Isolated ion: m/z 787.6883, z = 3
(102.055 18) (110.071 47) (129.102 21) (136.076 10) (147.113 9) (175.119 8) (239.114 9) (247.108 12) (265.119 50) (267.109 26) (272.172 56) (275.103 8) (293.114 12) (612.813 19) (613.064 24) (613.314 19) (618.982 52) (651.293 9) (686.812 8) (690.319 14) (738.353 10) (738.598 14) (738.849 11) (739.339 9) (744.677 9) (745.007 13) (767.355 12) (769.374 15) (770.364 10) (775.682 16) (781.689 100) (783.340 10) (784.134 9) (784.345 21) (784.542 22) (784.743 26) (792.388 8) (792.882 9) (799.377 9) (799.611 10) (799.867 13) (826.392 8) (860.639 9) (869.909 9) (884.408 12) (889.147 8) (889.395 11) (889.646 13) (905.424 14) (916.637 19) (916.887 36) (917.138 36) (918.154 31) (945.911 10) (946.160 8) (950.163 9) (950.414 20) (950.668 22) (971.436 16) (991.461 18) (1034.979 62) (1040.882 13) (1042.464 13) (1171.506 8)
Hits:
  EYSGDASHKSKEASDYASETAK (prob. 0.99)
Modifications: none
Theoretical neutral mass: 2360.0404 Da
Mass error: +1.1 ppm
Share of listed intensity explained: 43%
Order taken from the database: G4-D5, H8-K11, Y16-A21
Interpreted peaks:
(102.055 18) [a1] (110.071 47) [imm H] (129.102 21) [y1-H2O] (136.076 10) [imm Y] (147.113 9) [y1] (175.119 8) [?] (239.114 9) [?] (247.108 12) [?] (265.119 50) [a2] (267.109 26) [?] (272.172 56) [?] (275.103 8) [b2-H2O] (293.114 12) [b2] (612.813 19) [?] (613.064 24) [?] (613.314 19) [?] (618.982 52) [?] (651.293 9) [b12-H2O++] (686.812 8) [b13-H2O++] (690.319 14) [y20+++] (738.353 10) [?] (738.598 14) [?] (738.849 11) [?] (739.339 9) [b14++] (744.677 9) [y21+++] (745.007 13) [y21+++ isotope] (767.355 12) [?] (769.374 15) [y7] (770.364 10) [?] (775.682 16) [?] (781.689 100) [p-H2O+++] (783.340 10) [?] (784.134 9) [?] (784.345 21) [?] (784.542 22) [?] (784.743 26) [?] (792.388 8) [?] (792.882 9) [?] (799.377 9) [?] (799.611 10) [?] (799.867 13) [?] (826.392 8) [y15++] (860.639 9) [?] (869.909 9) [y16++] (884.408 12) [y8] (889.147 8) [?] (889.395 11) [?] (889.646 13) [?] (905.424 14) [y17++] (916.637 19) [?] (916.887 36) [?] (917.138 36) [?] (918.154 31) [?] (945.911 10) [?] (946.160 8) [?] (950.163 9) [?] (950.414 20) [?] (950.668 22) [?] (971.436 16) [y9] (991.461 18) [y19++] (1034.979 62) [y20++] (1040.882 13) [?] (1042.464 13) [y10] (1171.506 8) [y11]

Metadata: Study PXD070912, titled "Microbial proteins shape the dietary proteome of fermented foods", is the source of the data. Conditions of this sample: material: tempeh; extract: SDS lysate, S-Trap tryptic peptides. The digestion used trypsin. Which instrument and fragmentation? Orbitrap Exploris 480 and HCD.